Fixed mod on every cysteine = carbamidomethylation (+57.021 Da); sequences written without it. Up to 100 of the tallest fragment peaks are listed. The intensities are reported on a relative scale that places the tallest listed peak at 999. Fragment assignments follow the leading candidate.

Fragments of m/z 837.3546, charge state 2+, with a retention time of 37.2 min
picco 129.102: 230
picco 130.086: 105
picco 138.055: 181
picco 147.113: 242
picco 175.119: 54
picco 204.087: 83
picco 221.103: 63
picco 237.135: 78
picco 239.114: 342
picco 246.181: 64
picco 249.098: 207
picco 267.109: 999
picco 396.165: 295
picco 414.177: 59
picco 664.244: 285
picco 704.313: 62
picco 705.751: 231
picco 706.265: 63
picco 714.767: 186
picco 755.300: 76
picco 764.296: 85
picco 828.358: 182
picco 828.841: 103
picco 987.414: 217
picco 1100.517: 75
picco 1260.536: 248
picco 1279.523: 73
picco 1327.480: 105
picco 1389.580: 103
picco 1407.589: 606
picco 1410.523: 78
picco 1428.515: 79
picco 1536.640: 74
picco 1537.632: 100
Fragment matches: y1 147.11 | y2 246.18 | y9 987.41 | y11 1260.54 | y12 1407.59 | y13 1536.64 | b2 267.11 | b3 414.18 | b11 1327.48 | b11++ 664.24 | b12 1428.52 | b12++ 714.77 | b13++ 764.30 | y1-H2O 129.10 | y1-NH3 130.09 | y12-H2O 1389.58 | b2-H2O 249.10 | b3-H2O 396.17 | b12-H2O 1410.52 | b13-H2O++ 755.30 | a2 239.11 | prec-NH3++ 828.84 | y13 isotope 1537.63
Suggested sequence: HEFCLCGGQSETVK + a sodium ion in place of a proton (+21.982 Da) (site open), strong, 90%

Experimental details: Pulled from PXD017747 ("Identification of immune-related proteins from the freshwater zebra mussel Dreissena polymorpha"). The sample derives from Dreissena polymorpha. Digestion protease: trypsin. MS instrument: Q Exactive HF.